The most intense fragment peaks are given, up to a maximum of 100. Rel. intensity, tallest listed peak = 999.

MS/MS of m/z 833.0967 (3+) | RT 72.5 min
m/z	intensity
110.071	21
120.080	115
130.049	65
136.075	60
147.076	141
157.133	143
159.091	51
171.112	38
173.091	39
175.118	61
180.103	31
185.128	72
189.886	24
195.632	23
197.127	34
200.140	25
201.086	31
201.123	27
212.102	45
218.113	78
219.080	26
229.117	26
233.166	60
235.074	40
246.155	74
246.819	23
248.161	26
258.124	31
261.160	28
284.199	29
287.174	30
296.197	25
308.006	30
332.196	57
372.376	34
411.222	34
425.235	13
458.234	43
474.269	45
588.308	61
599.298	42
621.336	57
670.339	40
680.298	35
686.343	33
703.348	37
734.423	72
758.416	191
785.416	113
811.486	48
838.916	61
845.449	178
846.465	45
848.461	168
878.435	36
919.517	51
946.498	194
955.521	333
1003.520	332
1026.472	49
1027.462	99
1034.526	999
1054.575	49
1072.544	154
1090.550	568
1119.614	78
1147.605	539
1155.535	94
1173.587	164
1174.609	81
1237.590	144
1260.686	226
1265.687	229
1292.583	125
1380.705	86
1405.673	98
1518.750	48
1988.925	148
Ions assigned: [(175.118, "y1"), (474.269, "y4"), (588.308, "y5"), (758.416, "y7"), (845.449, "y8"), (946.498, "y9"), (1003.520, "y10"), (1090.550, "y11"), (1237.590, "y12"), (284.199, "b2"), (621.336, "b5"), (734.423, "b6"), (848.461, "b7"), (919.517, "b8"), (1034.526, "b9"), (1147.605, "b10"), (1260.686, "b11"), (1072.544, "y11-18"), (1173.587, "y12-64"), (1119.614, "a10"), (157.133, "int(LA-28)"), (171.112, "int(GL)"), (185.128, "int(LA)"), (201.123, "int(DL-28)"), (229.117, "int(DL)"), (235.074, "int(M(ox)S)"), (110.071, "immonium H")]
Putative IDs:
1. K(ac)LAHEINADLIM(ox)SGTSGLNAVER | high, 90%
Calculated mass: 2496.2642 Da | Mass error: +1.6 ppm | Intensity explained: 59% | Protein's organism: Staphylococcus aureus | Measured neutral mass: 2496.268 Da | Residues whose order the peaks leave open: K1-L2, A3-E5, G17-L18, A20-E22

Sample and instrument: Species of origin: Staphylococcus aureus. Protease: trypsin. The mass spectrometer was Orbitrap Fusion Lumos.